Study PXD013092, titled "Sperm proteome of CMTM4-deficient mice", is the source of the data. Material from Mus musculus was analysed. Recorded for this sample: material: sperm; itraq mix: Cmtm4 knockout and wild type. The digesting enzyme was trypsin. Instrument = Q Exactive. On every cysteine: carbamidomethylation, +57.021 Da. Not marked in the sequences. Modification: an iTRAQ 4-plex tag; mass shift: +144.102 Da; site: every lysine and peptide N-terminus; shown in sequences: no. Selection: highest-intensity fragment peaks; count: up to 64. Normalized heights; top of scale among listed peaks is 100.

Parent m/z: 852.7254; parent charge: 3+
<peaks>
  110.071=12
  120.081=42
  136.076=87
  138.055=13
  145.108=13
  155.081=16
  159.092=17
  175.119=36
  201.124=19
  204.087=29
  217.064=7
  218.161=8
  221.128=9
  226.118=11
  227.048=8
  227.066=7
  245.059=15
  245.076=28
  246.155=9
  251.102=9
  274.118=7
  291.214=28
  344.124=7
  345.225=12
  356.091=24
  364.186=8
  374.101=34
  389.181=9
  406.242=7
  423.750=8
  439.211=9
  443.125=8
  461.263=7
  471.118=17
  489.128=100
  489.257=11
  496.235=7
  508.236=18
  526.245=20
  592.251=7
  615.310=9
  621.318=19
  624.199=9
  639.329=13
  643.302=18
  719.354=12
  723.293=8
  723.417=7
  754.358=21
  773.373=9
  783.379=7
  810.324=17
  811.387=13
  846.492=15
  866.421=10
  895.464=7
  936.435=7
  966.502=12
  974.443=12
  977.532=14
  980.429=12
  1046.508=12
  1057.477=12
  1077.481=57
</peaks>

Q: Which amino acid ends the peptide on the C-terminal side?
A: R = arginine.

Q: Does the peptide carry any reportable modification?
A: Yes, deamidation on N5.

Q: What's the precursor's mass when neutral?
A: Applying (m/z − 1.00728) × 3 yields 2555.154 Da.

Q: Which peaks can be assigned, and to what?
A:
y1 +R 175.119
y5 592.251
y6 +M 723.293
y7 +S 810.324
y9 +GL 980.429
y10 +P 1077.481
b2 +MY 439.211
b3 +S 526.245
b4 +I 639.329
b5 +N[Deamidated] 754.358
b7 +GY 974.443
b3-H2O 508.236
b4-H2O 621.318
b8-H2O 1057.477
int. YSI 364.186
immonium F 120.081
immonium Y 136.076
intact tag 145.108

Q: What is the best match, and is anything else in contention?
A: MYSIN[Deamidated]GYTFGSLPGLSMCAADR (firm)

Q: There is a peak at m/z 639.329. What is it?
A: The peak at m/z 639.329 belongs to b4, i.e. the first 4 residues (MYSI), charge 1+.

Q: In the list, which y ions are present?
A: y1, y5, y6, y7, y9 and y10.